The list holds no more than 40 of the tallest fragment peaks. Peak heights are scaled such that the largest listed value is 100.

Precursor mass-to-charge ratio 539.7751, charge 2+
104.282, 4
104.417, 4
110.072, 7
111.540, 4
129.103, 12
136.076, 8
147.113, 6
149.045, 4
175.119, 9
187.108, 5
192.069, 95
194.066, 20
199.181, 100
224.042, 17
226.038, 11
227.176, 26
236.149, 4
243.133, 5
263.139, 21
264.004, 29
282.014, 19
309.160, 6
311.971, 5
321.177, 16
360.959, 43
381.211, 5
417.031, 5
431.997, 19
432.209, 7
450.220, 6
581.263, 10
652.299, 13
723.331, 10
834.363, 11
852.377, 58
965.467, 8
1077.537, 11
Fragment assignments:
- y1-H2O, 129.10
- y1, 147.11
- a2, 199.18
- b2, 227.18
- int(IE), 243.13
- y3, 321.18
- y4-H2O, 432.21
- y4, 450.22
- y5, 581.26
- y6, 652.30
- y7, 723.33
- y8-H2O, 834.36
- y8, 852.38
- y9, 965.47
Assignment: IIEAAMESSK, probability 99%
PTMs: none
Formula: C45H79N11O17S
Calculated monoisotopic mass: 1077.5376 Da
Backbone bonds with an ion: 8 of 9

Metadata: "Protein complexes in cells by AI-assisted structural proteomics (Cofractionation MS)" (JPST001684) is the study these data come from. The sample originates from Bacillus subtilis subsp. subtilis str. 168. The sample: strain: 168. Proteolysis was carried out with trypsin. Instrument of acquisition: Q Exactive.